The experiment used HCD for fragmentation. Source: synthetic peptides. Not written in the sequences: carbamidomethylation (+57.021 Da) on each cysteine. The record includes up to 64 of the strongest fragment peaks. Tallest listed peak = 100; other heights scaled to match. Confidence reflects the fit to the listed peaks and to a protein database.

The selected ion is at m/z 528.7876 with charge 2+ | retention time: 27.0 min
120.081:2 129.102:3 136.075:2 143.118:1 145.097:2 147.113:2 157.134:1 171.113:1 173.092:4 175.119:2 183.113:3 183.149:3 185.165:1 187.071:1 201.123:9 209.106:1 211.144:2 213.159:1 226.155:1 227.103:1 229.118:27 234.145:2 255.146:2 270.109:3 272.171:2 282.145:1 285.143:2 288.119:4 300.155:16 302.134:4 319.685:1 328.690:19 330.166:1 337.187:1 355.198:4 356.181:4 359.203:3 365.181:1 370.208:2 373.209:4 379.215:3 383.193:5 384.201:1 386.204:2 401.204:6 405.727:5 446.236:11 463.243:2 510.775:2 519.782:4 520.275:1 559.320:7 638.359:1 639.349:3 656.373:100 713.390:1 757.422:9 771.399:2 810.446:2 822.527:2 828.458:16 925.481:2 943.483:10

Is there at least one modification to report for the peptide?
No reportable modification.

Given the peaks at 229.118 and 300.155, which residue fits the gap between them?
The difference is 71.037, which corresponds to alanine (A), residue mass 71.037.

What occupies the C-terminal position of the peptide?
Arginine, i.e. R.

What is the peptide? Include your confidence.
LDATPLSSPR 0.99

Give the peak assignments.
175.12: y1, 272.17: y2, 359.20: y3, 446.24: y4, 559.32: y5, 656.37: y6, 328.69: y6 2+, 757.42: y7, 379.22: y7 2+, 828.46: y8, 943.48: y9, 229.12: b2, 300.16: b3, 401.20: b4, 255.15: y2-NH3, 638.36: y6-H2O, 639.35: y6-NH3, 319.69: y6-H2O 2+, 370.21: y7-H2O 2+, 810.45: y8-H2O, 405.73: y8-H2O 2+, 925.48: y9-H2O, 463.24: y9-H2O 2+, 282.15: b3-H2O, 383.19: b4-H2O, 201.12: a2, 373.21: a4, 519.78: p-H2O 2+, 520.28: p-NH3 2+, 145.10: int(AT-CO), 173.09: int(AT), 183.15: int(PL-CO), 187.07: int(DA), 211.14: int(PL), 270.11: int(DAT-H2O), 288.12: int(DAT)